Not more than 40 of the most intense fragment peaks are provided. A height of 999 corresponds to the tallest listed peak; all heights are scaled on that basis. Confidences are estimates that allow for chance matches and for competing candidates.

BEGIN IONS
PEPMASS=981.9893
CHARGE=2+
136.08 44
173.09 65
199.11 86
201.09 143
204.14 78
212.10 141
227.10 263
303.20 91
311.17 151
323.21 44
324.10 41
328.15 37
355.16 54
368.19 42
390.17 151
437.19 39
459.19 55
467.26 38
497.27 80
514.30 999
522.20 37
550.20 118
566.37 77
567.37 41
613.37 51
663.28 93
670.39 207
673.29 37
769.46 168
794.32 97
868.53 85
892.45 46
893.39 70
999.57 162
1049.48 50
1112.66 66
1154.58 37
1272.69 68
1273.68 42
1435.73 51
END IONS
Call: AETPEYC[Carbamidomethyl]IMVVGVPNVGK 99%
Molecular formula: C86H139N21O27S2; Mass error: +2.5 ppm; Bond coverage: 11 of 17; Measured neutral mass: 1961.964 Da; Order not fixed by the main ion series: A1-E2, T3-Y6, P14-N15, G17-K18
Assigned peaks: 204.14 -> y2+, 303.20 -> y3+, 514.30 -> y5+, 613.37 -> y6+, 670.39 -> y7+, 769.46 -> y8+, 868.53 -> y9+, 999.57 -> y10+, 1112.66 -> y11+, 1272.69 -> y12+, 201.09 -> b2+, 497.27 -> y5-NH3+, 673.29 -> b6-H2O+, 173.09 -> a2+, 199.11 -> internal-TP, 212.10 -> internal-PN, 227.10 -> internal-PE, 311.17 -> internal-VPN, 324.10 -> internal-YC[Carbamidomethyl], 328.15 -> internal-ETP, 368.19 -> internal-GVPN, 390.17 -> internal-PEY, 437.19 -> internal-YC[Carbamidomethyl]I, 550.20 -> internal-PEYC[Carbamidomethyl], 663.28 -> internal-PEYC[Carbamidomethyl]I, 794.32 -> internal-PEYC[Carbamidomethyl]IM, 136.08 -> imm. Y, 1273.68 -> y12+ isotope

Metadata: Mouse G1E-ΔEnh erythroid cells lacking Samd14 were engineered to express HA-tagged Samd14 or empty vector. Anti-HA pulldowns were analysed by mass spectrometry to find Samd14-interacting proteins, such as the actin capping protein complex. Conditions of this sample: organism: Mus musculus; material: G1E-ΔEnh cells, anti-HA pulldown. Instrument | Q Exactive.